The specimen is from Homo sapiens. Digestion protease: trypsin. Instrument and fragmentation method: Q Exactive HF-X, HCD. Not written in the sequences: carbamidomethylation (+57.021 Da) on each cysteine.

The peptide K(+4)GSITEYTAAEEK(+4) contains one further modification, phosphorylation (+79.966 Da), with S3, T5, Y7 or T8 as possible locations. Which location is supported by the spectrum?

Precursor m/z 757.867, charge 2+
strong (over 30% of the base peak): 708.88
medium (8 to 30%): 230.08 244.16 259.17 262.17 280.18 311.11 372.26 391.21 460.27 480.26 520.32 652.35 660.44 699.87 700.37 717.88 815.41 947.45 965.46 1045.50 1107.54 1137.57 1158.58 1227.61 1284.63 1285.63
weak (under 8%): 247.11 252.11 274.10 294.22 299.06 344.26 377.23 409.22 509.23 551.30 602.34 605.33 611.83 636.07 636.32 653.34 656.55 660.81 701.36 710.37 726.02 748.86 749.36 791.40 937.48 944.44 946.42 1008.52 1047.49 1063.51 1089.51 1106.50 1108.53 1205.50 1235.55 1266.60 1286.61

Looking at y9 at 1045.50 and y10 at 1158.58, the match is with S3, not with T5. y7 at 815.41, y9 at 1045.50 and y10 at 1158.58: consistent with S3, not with Y7. Evidence: y6 at 652.35, y9 at 1045.50 and y10 at 1158.58. Fits S3. Does not fit T8. Result: site S3, K(+4)GS(ph)ITEYTAAEEK(+4).

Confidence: 99%
Peak identities:
  259.17 b3-H3PO4
  262.17 y2-H2O
  280.18 y2
  372.26 b4-H3PO4
  391.21 y3-H2O
  409.22 y3
  480.26 y4
  509.23 b9-H2O²⁺
  551.30 y5
  602.34 b6-H3PO4
  652.35 y6
  708.88 parent-H3PO4²⁺
  748.86 parent-H2O²⁺
  749.36 parent-NH3²⁺
  815.41 y7
  937.48 b9-H3PO4
  944.44 y8
  946.42 b8-H2O
  1008.52 b10-H3PO4
  1045.50 y9
  1106.50 b10
  1137.57 b11-H3PO4
  1158.58 y10
  1227.61 y11-H3PO4
  1235.55 b11
  1266.60 b12-H3PO4
  1284.63 y12-H3PO4
  1285.63 y12-H3PO4 iso1